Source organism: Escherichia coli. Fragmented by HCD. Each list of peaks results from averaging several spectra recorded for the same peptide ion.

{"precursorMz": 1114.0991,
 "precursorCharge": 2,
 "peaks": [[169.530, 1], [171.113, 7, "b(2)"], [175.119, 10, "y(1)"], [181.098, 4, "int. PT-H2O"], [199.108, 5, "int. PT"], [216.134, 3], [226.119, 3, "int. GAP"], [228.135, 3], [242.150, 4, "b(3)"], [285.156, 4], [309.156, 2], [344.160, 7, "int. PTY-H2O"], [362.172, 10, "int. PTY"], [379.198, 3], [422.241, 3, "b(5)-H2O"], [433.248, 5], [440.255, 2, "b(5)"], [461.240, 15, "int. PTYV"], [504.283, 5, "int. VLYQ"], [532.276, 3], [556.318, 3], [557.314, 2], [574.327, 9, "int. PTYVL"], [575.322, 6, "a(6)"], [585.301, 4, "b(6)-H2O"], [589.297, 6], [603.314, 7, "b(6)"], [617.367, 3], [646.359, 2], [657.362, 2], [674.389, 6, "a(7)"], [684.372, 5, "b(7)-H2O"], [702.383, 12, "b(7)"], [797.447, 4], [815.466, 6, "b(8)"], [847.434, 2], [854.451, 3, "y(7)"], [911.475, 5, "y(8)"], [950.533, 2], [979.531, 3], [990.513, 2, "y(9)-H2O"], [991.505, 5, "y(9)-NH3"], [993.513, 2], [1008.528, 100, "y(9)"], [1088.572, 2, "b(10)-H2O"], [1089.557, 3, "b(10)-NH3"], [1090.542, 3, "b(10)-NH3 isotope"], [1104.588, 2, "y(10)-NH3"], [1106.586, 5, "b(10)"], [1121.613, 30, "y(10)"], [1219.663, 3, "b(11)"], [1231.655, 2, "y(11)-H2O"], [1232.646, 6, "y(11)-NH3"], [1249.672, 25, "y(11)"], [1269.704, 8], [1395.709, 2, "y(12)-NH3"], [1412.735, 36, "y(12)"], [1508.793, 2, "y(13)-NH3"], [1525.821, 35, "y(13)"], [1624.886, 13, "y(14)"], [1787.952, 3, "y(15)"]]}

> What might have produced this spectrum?
#1 LGAPTYVLYQLPGGFNTFLR, 99%

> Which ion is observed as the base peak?
The ion y(9) gives the peak at m/z 1008.528; it corresponds to the last 9 residues (PGGFNTFLR), charge 1+.

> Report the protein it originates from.
Crotonobetainyl-CoA reductase (caiA, P60584), residues 80 to 99.